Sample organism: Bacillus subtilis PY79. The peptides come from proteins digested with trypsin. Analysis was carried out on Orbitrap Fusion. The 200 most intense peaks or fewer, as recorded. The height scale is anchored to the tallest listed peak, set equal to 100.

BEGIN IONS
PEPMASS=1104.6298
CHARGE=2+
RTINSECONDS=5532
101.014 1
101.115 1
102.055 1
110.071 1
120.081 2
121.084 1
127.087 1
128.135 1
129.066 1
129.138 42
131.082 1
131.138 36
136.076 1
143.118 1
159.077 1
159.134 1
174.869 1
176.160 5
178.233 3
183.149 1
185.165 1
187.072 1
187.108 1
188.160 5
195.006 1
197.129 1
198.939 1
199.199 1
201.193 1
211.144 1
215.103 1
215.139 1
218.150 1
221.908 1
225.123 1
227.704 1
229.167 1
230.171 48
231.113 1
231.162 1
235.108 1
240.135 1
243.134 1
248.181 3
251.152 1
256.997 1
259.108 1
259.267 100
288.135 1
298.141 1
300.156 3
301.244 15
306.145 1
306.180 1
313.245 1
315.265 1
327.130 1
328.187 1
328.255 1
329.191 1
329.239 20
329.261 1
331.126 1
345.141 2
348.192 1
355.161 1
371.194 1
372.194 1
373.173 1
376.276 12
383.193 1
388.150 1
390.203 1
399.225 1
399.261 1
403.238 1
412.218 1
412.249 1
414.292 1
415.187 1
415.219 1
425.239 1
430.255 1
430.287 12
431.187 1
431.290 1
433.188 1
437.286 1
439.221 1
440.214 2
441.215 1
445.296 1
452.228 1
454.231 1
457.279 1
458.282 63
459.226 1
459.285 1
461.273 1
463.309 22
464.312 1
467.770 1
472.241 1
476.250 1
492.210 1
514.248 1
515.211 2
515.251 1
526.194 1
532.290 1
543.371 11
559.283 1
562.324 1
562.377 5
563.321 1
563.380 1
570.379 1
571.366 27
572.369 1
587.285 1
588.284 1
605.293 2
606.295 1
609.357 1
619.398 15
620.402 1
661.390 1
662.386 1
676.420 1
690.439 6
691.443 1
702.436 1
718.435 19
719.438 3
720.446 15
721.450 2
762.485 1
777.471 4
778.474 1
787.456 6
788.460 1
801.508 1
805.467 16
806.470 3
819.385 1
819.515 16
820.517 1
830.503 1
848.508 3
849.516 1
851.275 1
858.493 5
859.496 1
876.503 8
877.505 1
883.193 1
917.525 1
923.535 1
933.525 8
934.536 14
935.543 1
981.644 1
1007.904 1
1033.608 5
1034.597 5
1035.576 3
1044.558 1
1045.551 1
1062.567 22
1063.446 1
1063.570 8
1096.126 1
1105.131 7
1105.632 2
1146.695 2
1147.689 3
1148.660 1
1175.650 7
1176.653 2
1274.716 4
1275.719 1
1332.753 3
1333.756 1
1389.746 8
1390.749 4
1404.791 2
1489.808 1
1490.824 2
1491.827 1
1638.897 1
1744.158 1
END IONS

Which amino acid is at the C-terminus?
Lysine [K].

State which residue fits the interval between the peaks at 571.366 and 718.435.
The difference is 147.069, which corresponds to phenylalanine (F), residue mass 147.068.

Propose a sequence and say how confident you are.
  [TMT6plex]-VEIFSAGEIVDVTGVSK[TMT6plex] | 99%

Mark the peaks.
mz,ion
102.055,E immonium
120.081,F immonium
121.084,F immonium iso1
128.135,reporter
129.066,internal AG
129.138,reporter
131.082,internal SA-CO
131.138,reporter
159.077,internal SA
187.072,internal GE
187.108,internal VS
215.103,internal VD
215.139,internal EI-CO
225.123,internal EI-H2O
230.171,cleaved tag
235.108,internal FS
243.134,internal EI
288.135,internal FSA-H2O
300.156,internal GEI
301.244,a1
306.145,internal FSA
328.187,internal IVD
329.191,internal IVD iso1
329.239,b1
345.141,internal SAGE
348.192,internal IFS
371.194,internal AGEI
372.194,internal EIF-H2O
373.173,internal DVTG
376.276,y1
390.203,internal EIF
399.225,internal GEIV
415.219,internal VDVT
430.287,a2
431.290,a2 iso1
445.296,y2-H2O
458.282,b2
459.285,b2 iso1
463.309,y2
464.312,y2 iso1
543.371,a3
562.377,y3
563.380,y3 iso1
571.366,b3
572.369,b3 iso1
619.398,y4
620.402,y4 iso1
690.439,a4
691.443,a4 iso1
702.436,y5-H2O
718.435,b4
719.438,b4 iso1
720.446,y5
721.450,y5 iso1
777.471,a5
778.474,a5 iso1
787.456,b5-H2O
788.460,b5-H2O iso1
801.508,y6-H2O
805.467,b5
806.470,b5 iso1
819.515,y6
820.517,y6 iso1
848.508,a6
849.516,a6 iso1
858.493,b6-H2O
859.496,b6-H2O iso1
876.503,b6
877.505,b6 iso1
933.525,b7
934.536,y7
935.543,y7 iso1
1033.608,y8
1044.558,b8-H2O
1062.567,b8
1063.570,b8 iso1
1096.126,precursor-NH3(2+)
1146.695,y9
1175.650,b9
1176.653,b9 iso1
1274.716,b10
1275.719,b10 iso1
1332.753,y11
1333.756,y11 iso1
1389.746,b11
1390.749,b11 iso1
1490.824,y13
1491.827,y13 iso1